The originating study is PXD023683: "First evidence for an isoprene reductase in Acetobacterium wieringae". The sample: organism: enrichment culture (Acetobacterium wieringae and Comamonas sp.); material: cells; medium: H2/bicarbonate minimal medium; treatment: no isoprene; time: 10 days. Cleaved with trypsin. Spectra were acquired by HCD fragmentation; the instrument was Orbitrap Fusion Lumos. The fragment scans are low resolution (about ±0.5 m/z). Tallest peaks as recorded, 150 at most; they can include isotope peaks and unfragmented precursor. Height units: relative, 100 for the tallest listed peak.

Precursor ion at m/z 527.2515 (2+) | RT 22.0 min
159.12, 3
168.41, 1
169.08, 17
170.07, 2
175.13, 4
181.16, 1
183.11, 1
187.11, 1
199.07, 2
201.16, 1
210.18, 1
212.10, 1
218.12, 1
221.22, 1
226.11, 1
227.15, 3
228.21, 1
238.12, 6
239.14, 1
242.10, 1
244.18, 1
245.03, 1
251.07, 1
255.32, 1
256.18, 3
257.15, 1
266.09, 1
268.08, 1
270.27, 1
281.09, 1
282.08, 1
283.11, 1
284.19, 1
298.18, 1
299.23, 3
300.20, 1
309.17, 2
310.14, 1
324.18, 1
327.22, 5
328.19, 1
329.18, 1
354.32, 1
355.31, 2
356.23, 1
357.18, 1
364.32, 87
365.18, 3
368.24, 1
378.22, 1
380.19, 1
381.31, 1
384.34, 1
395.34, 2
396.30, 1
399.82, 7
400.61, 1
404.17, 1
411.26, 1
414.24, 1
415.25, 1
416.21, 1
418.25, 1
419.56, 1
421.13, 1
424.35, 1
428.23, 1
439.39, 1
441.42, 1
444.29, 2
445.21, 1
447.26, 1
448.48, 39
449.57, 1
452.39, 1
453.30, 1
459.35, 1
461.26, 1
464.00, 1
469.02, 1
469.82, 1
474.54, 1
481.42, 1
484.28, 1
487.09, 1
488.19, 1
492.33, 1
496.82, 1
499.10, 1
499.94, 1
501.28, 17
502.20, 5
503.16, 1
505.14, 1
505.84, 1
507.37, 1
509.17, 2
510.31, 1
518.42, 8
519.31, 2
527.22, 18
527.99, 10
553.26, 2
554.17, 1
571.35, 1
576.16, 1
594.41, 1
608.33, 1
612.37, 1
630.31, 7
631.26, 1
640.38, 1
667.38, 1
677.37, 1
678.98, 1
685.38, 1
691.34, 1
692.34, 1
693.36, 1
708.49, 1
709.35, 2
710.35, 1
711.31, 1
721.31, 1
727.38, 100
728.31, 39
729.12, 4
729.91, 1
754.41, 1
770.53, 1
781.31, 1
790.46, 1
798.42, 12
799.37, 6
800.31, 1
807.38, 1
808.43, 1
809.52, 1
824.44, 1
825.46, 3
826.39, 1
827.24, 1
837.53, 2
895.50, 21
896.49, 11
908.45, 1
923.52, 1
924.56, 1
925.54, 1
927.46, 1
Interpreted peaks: y7 727.38; y7++ 364.32; y9++ 448.48; y7 M+1 728.31; y9 895.50; y5 501.28; y8 798.42; y9 M+1 896.49; parent-H2O++ 518.42; y6 630.31; y8++ 399.82; b3-H2O 238.12; y8 M+1 799.37; y5 M+1 502.20; b4 327.22; y1 175.13; b2 159.12; b3 256.18; a4 299.23; y4 444.29; b4-H2O 309.17; b6 553.26; y6 M+1 631.26; y4 M+1 445.21; b6 M+1 554.17
ID: GTPAPEGPGDR
Probability: 0.99
Other possibilities: nothing close
Chemical formula: C43H68N14O17; Matched intensity: 73%; Cleavages seen: 7 of 10; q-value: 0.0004; Precursor neutral mass: 1052.488 Da